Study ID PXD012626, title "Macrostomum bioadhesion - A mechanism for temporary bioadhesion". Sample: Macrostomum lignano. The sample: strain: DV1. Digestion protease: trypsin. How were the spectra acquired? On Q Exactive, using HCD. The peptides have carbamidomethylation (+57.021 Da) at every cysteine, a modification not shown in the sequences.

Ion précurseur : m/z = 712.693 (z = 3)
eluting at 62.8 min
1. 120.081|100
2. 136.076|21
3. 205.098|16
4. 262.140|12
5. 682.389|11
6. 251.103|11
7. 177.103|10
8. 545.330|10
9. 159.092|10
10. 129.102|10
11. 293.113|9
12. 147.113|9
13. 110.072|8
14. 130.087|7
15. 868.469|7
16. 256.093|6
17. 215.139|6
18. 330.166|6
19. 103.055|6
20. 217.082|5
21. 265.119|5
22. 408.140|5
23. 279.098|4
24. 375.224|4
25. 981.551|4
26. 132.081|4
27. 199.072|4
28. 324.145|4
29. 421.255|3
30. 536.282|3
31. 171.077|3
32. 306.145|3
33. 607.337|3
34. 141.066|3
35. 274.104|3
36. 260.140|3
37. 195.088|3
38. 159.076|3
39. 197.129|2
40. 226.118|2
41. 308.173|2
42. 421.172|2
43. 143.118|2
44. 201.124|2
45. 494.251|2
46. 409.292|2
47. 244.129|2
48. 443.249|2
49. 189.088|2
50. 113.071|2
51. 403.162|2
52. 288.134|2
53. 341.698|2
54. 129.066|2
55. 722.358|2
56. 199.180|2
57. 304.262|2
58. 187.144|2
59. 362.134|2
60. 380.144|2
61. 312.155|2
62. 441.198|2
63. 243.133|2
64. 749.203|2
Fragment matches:
147.113,y1
262.140,y2
375.224,y3
545.330,y5
682.389,y6
341.698,y6^2
868.469,y7
981.551,y8
205.098,b2
306.145,b3
421.172,b4
129.102,y1-H2O
130.087,y1-NH3
244.129,y2-H2O
288.134,b3-H2O
403.162,b4-H2O
177.103,a2
141.066,int(GT-H2O)
159.076,int(GT)
187.144,int(LT-CO)
189.088,int(TD-CO)
195.088,int(HG)
197.129,int(LT-H2O)
199.072,int(TD-H2O)
215.139,int(LT)
217.082,int(TD)
243.133,int(EL)
251.103,int(DY-CO)
256.093,int(GTD-H2O)
265.119,int(YE-CO)
274.104,int(GTD)
279.098,int(DY)
293.113,int(YE)
308.173,int(HGL)
312.155,int(LTD-H2O)
324.145,int(WH)
330.166,int(LTD)
362.134,int(TDY-H2O)
380.144,int(TDY)
408.140,int(DYE)
421.255,int(HGLI)
443.249,int(LTDL)
494.251,int(LWHG)
110.072,H immonium
120.081,F immonium
136.076,Y immonium
159.092,W immonium
Likeliest peptide: FGTDYELTDLLWHGLIDK - secure, 99%
Formula: C100H146N22O30
Calculated mass: 2135.0575 Da
Intensity explained: 89%
Backbone bonds with an ion: 10 of 17
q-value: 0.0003
Precursor neutral mass: 2135.057 Da
Residues whose order the peaks leave open: F1-G2, Y5-L10, G14-L15